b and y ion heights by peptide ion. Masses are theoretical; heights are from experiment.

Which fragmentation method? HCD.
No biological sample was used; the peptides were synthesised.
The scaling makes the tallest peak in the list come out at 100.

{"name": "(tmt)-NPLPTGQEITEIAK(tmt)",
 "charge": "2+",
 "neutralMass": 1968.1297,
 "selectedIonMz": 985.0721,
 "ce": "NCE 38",
 "MZ": [344.213,376.276,441.266,447.313,554.350,560.397,689.440,708.401,752.450,790.487,809.472,903.571,937.530,1032.614,1066.573,1160.672,1179.657,1217.694,1318.742,1415.794,1625.931],
 "int": [100.0,31.0,41.0,30.0,43.0,15.0,7.0,4.0,2.0,12.0,1.0,5.0,2.0,3.0,4.0,1.0,2.0,3.0,1.0,7.0,1.0],
 "annotation": ["b1","y1","b2","y2","b3","y3","y4","y11++","b5","y5","b6","y6","b7","y7","b8","y8","b9","y9","y10","y11","y13"]}

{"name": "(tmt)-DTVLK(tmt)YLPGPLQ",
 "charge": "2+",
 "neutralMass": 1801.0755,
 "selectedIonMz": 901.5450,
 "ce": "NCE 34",
 "MZ": [147.076,345.197,357.213,446.245,511.287,545.313,589.863,624.372,646.405,658.397,694.931,723.442,828.510,1015.655,1144.693,1178.719,1291.803],
 "int": [3.0,10.0,10.0,5.0,55.0,9.0,64.0,10.0,100.0,10.0,9.0,41.0,25.0,22.0,5.0,36.0,35.0],
 "annotation": ["y1","b1","y3","b2","y5","b3","b6++","y6","b7++","b4","b8++","b9++","b11++","b5","y8","b6","b7"]}

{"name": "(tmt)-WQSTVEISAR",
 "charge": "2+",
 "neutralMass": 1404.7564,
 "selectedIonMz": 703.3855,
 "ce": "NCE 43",
 "MZ": [175.119,246.156,288.161,333.188,416.250,446.272,544.308,575.315,631.340,674.383,732.388,775.431,831.456,862.463,960.499,990.521,1073.583,1160.615],
 "int": [100.0,17.0,3.0,16.0,46.0,56.0,34.0,10.0,24.0,9.0,47.0,6.0,28.0,15.0,38.0,15.0,3.0,2.0],
 "annotation": ["y1","y2","y5++","y3","b1","y4","b2","y5","b3","y6","b4","y7","b5","y8","b6","y9","b7","b8"]}

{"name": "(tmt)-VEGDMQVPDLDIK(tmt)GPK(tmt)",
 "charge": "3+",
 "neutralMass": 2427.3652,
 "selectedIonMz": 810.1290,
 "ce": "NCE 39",
 "MZ": [329.239,376.276,444.308,458.281,473.328,500.850,515.303,530.350,558.363,614.905,630.330,672.419,720.945,761.370,770.479,834.508,887.608,889.429,900.029,950.018,978.529,986.053,988.497,1000.692,1050.574,1115.719,1200.577,1228.803,1343.830,1428.688,1440.883,1539.951],
 "int": [33.0,14.0,17.0,27.0,29.0,100.0,7.0,62.0,13.0,47.0,91.0,2.0,44.0,27.0,7.0,2.0,16.0,69.0,4.0,7.0,2.0,2.0,36.0,9.0,1.0,5.0,9.0,3.0,1.0,7.0,12.0,1.0],
 "annotation": ["b1","y1","y4++","b2","y2","y5++","b3","y3","y6++","y7++","b4","y8++","y9++","b5","y10++","y11++","y4","b6","y12++","b13++","b14++","y14++","b7","y5","y15++","y6","b9","y7","y8","b11","y9","y10"]}

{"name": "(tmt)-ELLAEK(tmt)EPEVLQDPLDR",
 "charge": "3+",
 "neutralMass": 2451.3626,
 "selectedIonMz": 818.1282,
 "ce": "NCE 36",
 "MZ": [175.119,359.213,472.297,500.283,571.863,585.381,615.310,636.384,656.418,684.911,743.368,749.432,785.461,798.966,834.462,855.508,856.452,898.983,919.537,934.502,955.521,977.051,991.044,1047.586,1084.563,1139.633,1142.719,1181.616,1271.761,1310.659,1796.959],
 "int": [20.0,10.0,8.8,100.0,7.5,8.8,1.2,23.8,6.2,2.5,2.5,23.8,11.2,17.5,5.0,12.5,3.8,2.5,7.5,3.8,3.8,61.2,3.8,3.8,1.2,7.5,2.5,15.0,3.8,2.5,2.5],
 "annotation": ["y1","b1","b2","y4","b6++","b3","y5","b7++","b4","b8++","y6","b9++","b5","b10++","y12++","b11++","y7","y13++","b12++","y14++","y8","b13++","y15++","y16++","y9","b16++","b6","y10","b7","y11","y13"]}

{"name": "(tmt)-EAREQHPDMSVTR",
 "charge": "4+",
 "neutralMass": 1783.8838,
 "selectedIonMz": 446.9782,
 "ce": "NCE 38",
 "MZ": [175.119,276.167,358.200,359.213,375.235,398.202,403.197,422.230,462.267,490.759,593.308,596.799,662.319,708.334,805.387,843.452],
 "int": [58.9,24.2,17.9,18.9,31.6,51.6,22.1,69.5,61.0,91.6,98.9,33.7,10.5,100.0,17.9,22.1],
 "annotation": ["y1","y2","b4++","b1","y3","b8+++","y7++","b5++","y4","b6++","y5","b8++","b9++","y6","y7","b5"]}

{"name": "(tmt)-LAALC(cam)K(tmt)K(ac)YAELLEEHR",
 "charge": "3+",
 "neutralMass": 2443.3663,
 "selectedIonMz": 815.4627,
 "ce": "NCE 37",
 "MZ": [175.119,312.178,343.254,414.291,441.220,485.328,558.354,570.263,598.413,643.407,683.347,724.939,760.457,796.431,824.978,881.521,938.063,980.530,996.511,1002.584,1016.048,1051.567,1067.105,1159.574],
 "int": [82.0,100.0,51.0,32.0,30.0,41.0,13.0,12.0,14.0,42.0,15.0,17.0,19.0,36.0,63.0,49.0,27.0,12.0,31.0,29.0,29.0,36.0,15.0,32.0],
 "annotation": ["y1","y2","b1","b2","y3","b3","b6++","y4","b4","b7++","y5","b8++","b9++","y6","b10++","b11++","b12++","y13++","y8","b13++","y14++","y15++","b14++","y9"]}

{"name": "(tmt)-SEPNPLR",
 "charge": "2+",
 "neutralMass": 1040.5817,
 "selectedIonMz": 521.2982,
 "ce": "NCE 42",
 "MZ": [175.119,288.203,317.202,385.256,446.245,499.299,543.298,596.352,657.341,725.394,754.393,867.477],
 "int": [100.0,3.0,21.0,14.0,70.0,4.0,11.0,52.0,100.0,5.0,7.0,8.0],
 "annotation": ["y1","y2","b1","y3","b2","y4","b3","y5","b4","y6","b5","b6"]}

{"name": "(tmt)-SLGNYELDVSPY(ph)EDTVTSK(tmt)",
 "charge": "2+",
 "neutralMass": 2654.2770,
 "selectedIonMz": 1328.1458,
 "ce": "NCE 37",
 "MZ": [317.202,376.276,430.286,463.308,487.308,564.355,601.351,663.424,764.472,879.498,893.457,1006.541,1008.541,1121.568,1220.636,1307.668,1348.624,1435.656],
 "int": [41.0,54.0,22.0,31.0,27.0,66.0,35.0,14.0,43.0,13.0,58.0,24.0,7.0,100.0,28.0,32.0,28.0,23.0],
 "annotation": ["b1","y1","b2","y2","b3","y3","b4","y4","y5","y6","b6","b7","y7","b8","b9","b10","y9","y10"]}

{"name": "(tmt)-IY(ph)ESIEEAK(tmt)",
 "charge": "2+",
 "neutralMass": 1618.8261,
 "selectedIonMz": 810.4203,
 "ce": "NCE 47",
 "MZ": [343.254,376.276,447.313,576.355,586.284,705.398,715.327,802.359,818.482,905.514,915.443,1034.557,1044.485,1173.528],
 "int": [100.0,61.0,45.0,25.0,33.0,18.0,34.0,25.0,5.0,6.0,7.0,5.0,12.0,5.0],
 "annotation": ["b1","y1","y2","y3","b2","y4","b3","b4","y5","y6","b5","y7","b6","b7"]}

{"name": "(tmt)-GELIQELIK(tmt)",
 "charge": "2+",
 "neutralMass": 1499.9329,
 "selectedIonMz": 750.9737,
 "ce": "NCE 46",
 "MZ": [287.192,376.276,416.234,489.360,529.318,602.444,642.402,731.486,770.461,859.545,899.504,972.629,1012.588],
 "int": [18.0,33.0,100.0,14.0,65.0,8.0,30.0,4.0,24.0,3.0,20.0,1.0,4.0],
 "annotation": ["b1","y1","b2","y2","b3","y3","b4","y4","b5","y5","b6","y6","b7"]}

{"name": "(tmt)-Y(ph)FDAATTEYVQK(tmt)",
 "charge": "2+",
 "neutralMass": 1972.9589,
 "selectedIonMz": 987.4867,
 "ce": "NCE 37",
 "MZ": [376.276,473.200,504.334,603.403,620.268,735.295,766.466,806.332,877.369,895.509,996.556,1097.604,1168.641,1208.507,1239.678,1354.705,1371.571,1470.639],
 "int": [85.0,47.0,61.0,30.0,11.0,100.0,30.0,33.0,30.0,14.0,15.0,18.0,12.0,14.0,18.0,5.0,11.0,7.0],
 "annotation": ["y1","b1","y2","y3","b2","b3","y4","b4","b5","y5","y6","y7","y8","b8","y9","y10","b9","b10"]}

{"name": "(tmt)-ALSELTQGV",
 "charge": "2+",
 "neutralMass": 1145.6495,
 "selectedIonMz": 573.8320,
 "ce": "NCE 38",
 "MZ": [118.086,175.108,301.207,303.166,414.291,501.323,630.366,743.450,844.498,972.556],
 "int": [8.0,9.0,7.0,3.0,14.0,14.0,100.0,39.0,14.0,2.0],
 "annotation": ["y1","y2","b1","y3","b2","b3","b4","b5","b6","b7"]}